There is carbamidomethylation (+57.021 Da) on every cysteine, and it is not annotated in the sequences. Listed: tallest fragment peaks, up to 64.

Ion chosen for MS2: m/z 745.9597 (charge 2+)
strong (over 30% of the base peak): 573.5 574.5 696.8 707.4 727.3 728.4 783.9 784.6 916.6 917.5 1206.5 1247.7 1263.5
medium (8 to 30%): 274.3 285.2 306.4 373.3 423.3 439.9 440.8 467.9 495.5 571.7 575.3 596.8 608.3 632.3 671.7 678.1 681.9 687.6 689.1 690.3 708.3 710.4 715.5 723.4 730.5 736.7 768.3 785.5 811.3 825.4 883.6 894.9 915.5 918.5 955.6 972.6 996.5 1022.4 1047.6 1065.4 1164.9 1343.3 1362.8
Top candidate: KGVPILVPGLCLPK
ID confidence: 98%
Alternative assignments: nothing close
Mods: only the fixed ones
Monoisotopic mass: 1489.9054 Da
Precursor mass error: -0.4 ppm
Intensity explained: 40%
Bonds covered: 7 of 13
Peaks accounted for:
784.6  y(7)
1206.5  y(11)
707.4  b(7)
1247.7  b(12)
1362.8  y(13)
883.6  y(8)
608.3  b(6)
687.6  y(6)
708.3  b(7) iso1
785.5  y(7) iso1
996.5  y(9)
681.9  y(13)(2+)
495.5  b(5)
285.2  b(3)

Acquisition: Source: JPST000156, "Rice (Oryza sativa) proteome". The sample comes from Oryza sativa. Sample conditions: material: undifferentiated cultured cells; extract: tryptic digest. Protein digestion was performed with trypsin. The instrument was LTQ Orbitrap. Expect fragment mass errors of up to 0.5 m/z.